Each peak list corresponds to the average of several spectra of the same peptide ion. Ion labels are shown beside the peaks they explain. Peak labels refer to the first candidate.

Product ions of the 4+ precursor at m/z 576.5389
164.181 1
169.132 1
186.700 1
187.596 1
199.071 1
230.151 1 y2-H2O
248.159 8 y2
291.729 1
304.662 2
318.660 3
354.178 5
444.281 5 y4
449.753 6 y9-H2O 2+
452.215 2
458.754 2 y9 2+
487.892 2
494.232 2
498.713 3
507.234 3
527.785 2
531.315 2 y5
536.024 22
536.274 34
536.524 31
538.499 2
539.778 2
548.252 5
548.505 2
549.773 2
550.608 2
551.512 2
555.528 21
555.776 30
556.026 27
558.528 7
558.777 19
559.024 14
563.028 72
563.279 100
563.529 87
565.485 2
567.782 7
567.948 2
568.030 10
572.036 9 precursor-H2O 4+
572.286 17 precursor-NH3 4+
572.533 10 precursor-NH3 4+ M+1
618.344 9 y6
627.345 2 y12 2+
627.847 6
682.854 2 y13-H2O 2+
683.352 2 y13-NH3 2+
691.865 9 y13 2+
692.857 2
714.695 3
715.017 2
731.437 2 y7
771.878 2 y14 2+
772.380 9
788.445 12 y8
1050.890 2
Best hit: HK(hex)VYAC(cam)EVTHQGLSSPVTK, probability 90%
Modifications: a hexose on K2 and carbamidomethylation on C6 | Elemental formula: C99H159N27O34S | Share of listed intensity explained: 16% | Bonds covered: 10 of 18

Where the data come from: Which fragmentation method? HCD.